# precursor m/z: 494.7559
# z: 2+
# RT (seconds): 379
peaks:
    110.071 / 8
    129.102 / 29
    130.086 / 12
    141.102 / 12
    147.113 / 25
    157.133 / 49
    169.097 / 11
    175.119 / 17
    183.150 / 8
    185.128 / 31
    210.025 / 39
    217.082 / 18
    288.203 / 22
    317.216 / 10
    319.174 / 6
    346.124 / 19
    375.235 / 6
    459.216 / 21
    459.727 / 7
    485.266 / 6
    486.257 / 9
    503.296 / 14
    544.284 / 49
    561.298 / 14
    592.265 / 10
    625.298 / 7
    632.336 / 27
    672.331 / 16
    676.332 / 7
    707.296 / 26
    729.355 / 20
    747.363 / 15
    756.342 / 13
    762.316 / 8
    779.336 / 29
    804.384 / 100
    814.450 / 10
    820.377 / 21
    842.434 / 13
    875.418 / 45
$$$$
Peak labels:
157.13: a2
175.12: y1
185.13: b2
375.24: y3
503.30: y4
632.34: y5
729.36: y6-H2O
747.36: y6
804.38: y7
875.42: y8
Putative peptide: LAGN(deam)EQVTR (99%)
Mods: deamidation on N4
Chemical formula: C40H69N13O16
Calculated mass: 987.4985 Da
Error: -1.3 ppm
Bond coverage: 7 of 8
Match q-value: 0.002
Species: Homo sapiens
Observed mass: 987.497 Da
Order not shown by the fragments: V7-T8

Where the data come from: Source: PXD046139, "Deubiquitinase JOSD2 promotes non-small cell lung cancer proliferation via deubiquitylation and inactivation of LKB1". The material is from Homo sapiens. The sample: material: cell lysate affinity pull-down. Proteolysis: trypsin. Fragmentation by HCD; spectra measured on Q Exactive Plus.